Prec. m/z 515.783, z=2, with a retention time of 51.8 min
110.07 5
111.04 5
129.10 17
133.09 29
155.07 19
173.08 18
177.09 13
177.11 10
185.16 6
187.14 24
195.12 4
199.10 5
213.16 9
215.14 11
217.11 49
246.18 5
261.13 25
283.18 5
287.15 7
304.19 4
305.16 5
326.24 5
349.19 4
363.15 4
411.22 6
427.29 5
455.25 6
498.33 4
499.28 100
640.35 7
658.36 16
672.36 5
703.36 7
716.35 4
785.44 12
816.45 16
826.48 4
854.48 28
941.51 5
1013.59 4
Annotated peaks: y2 +SA 177.09; b6 658.36; b8 +PV 854.48; b9 +S 941.51; b6-H2O 640.35; a8 826.48
Proposed peptide: KPSPFTPVSA
How sure: 0.90
Other possibilities: none close
Mods: none | Molecular formula: C48H75N11O14 | Explained intensity: 14% | Backbone bonds with an ion: 3 of 9 | Source protein: 4-trimethylaminobutyraldehyde dehydrogenase (ALDH9A1, P49189) | Species: Homo sapiens | Residues whose order the peaks leave open: K1-T6, P7-V8

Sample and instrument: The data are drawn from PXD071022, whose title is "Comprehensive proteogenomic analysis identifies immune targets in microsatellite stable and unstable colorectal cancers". Source species: Homo sapiens. Conditions of this sample: material: primary tumor tissue (large intestine); clinical group: mucinous adenocarcinoma; extract: HLA class I peptides (W6/32 immunoprecipitation). Digestion protocol: none (no protease). The experiment used Orbitrap Ascend as its mass spectrometer.